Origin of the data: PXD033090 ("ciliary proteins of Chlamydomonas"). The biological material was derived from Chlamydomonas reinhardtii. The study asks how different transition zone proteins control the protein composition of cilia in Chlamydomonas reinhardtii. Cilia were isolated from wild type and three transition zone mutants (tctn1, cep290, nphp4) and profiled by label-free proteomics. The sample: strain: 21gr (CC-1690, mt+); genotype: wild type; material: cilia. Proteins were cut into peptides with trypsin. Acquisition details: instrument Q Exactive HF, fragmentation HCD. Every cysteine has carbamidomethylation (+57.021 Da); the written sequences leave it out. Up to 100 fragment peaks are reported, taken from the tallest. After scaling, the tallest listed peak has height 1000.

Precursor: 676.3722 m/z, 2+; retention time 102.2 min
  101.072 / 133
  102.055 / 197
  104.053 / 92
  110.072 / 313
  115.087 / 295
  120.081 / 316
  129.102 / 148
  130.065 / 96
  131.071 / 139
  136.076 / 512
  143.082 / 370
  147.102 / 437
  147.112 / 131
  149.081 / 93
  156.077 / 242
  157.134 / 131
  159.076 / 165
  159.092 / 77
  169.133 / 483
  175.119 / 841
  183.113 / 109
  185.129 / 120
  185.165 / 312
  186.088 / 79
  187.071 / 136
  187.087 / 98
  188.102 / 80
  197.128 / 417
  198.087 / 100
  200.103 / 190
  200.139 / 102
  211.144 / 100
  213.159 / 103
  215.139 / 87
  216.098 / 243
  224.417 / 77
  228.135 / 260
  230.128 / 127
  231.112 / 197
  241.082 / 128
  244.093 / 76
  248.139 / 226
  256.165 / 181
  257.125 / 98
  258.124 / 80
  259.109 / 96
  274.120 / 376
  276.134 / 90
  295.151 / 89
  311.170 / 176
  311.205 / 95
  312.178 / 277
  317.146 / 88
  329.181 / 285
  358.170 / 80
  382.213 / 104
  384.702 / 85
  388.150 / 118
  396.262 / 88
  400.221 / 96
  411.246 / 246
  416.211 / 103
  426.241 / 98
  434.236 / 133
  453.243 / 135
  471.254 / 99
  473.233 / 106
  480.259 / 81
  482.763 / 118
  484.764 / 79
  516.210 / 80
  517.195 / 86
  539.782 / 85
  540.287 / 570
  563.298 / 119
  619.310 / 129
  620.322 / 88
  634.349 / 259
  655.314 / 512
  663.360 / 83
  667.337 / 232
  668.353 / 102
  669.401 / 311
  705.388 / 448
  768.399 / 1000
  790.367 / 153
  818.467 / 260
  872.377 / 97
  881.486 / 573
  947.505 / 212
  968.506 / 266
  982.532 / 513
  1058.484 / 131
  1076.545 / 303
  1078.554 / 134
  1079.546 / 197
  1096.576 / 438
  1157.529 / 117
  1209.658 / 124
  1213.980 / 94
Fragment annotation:
* 175.119 = y1
* 312.178 = y2
* 411.246 = y3
* 540.287 = y4
* 655.314 = y5
* 768.399 = y6
* 384.702 = y6++
* 881.486 = y7
* 982.532 = y8
* 1096.576 = y9
* 1209.658 = y10
* 143.082 = b2
* 256.165 = b3
* 471.254 = b5
* 295.151 = y2-NH3
* 482.763 = y8-H2O++
* 1078.554 = y9-H2O
* 1079.546 = y9-NH3
* 539.782 = y9-H2O++
* 453.243 = b5-H2O
* 115.087 = a2
* 311.170 = internal LNT-H2O
* 329.181 = internal LNT
* 400.221 = internal ALNT
* 102.055 = immonium E
* 110.072 = immonium H
Rank 1: AALNTLLDEVHR
Match confidence: secure
Mods: none | Calculated monoisotopic mass: 1350.7256 Da | Precursor mass error: +3.2 ppm | Matched intensity: 40% | Cleavages seen: 10 of 11 | Taxon: Chlamydomonas reinhardtii